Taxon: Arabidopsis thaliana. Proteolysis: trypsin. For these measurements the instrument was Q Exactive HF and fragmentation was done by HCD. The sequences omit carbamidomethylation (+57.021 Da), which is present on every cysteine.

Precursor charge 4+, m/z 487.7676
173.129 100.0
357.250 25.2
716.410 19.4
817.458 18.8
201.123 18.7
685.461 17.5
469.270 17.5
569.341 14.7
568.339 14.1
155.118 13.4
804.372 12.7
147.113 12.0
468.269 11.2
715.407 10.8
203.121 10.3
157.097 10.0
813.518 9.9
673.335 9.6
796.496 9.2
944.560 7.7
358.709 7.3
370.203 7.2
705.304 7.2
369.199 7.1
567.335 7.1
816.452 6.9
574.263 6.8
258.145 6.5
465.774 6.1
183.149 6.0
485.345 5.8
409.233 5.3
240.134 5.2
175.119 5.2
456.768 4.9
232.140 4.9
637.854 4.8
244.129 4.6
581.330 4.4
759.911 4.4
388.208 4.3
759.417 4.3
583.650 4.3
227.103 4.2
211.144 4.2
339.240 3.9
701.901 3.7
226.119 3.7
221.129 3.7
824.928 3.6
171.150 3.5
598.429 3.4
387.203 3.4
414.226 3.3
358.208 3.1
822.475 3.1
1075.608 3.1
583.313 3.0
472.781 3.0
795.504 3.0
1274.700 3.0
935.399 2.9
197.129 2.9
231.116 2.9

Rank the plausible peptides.
TVVMDKGAAMMQSLKPIK (99%)

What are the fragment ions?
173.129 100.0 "a2"
357.250 25.2 "y3"
716.410 19.4 "?"
817.458 18.8 "?"
201.123 18.7 "b2"
685.461 17.5 "y6"
469.270 17.5 "?"
569.341 14.7 "?"
568.339 14.1 "?"
155.118 13.4 "?"
804.372 12.7 "?"
147.113 12.0 "y1"
468.269 11.2 "y13^3+"
715.407 10.8 "?"
203.121 10.3 "int(VM-CO)"
157.097 10.0 "?"
813.518 9.9 "y7"
673.335 9.6 "?"
796.496 9.2 "y7-NH3"
944.560 7.7 "y8"
358.709 7.3 "?"
370.203 7.2 "?"
705.304 7.2 "?"
369.199 7.1 "?"
567.335 7.1 "?"
816.452 6.9 "?"
574.263 6.8 "?"
258.145 6.5 "?"
465.774 6.1 "?"
183.149 6.0 "int(PI-CO)"
485.345 5.8 "y4"
409.233 5.3 "?"
240.134 5.2 "?"
175.119 5.2 "?"
456.768 4.9 "?"
232.140 4.9 "?"
637.854 4.8 "y12^2+"
244.129 4.6 "int(DK)"
581.330 4.4 "?"
759.911 4.4 "?"
388.208 4.3 "?"
759.417 4.3 "y14^2+"
583.650 4.3 "y16^3+ 13C"
227.103 4.2 "?"
211.144 4.2 "int(PI)"
339.240 3.9 "y3-H2O"
701.901 3.7 "y13^2+"
226.119 3.7 "?"
221.129 3.7 "?"
824.928 3.6 "y15^2+"
171.150 3.5 "?"
598.429 3.4 "y5"
387.203 3.4 "?"
414.226 3.3 "?"
358.208 3.1 "?"
822.475 3.1 "?"
1075.608 3.1 "y9"
583.313 3.0 "y16^3+"
472.781 3.0 "y8^2+"
795.504 3.0 "y7-H2O"
1274.700 3.0 "y12"
935.399 2.9 "?"
197.129 2.9 "?"
231.116 2.9 "int(VM)"

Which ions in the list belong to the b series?
b2.

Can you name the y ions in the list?
y1, y3, y4, y5, y6, y7, y8, y9, y12, y13, y14, y15 and y16.

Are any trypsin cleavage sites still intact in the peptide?
1 missed: after K6.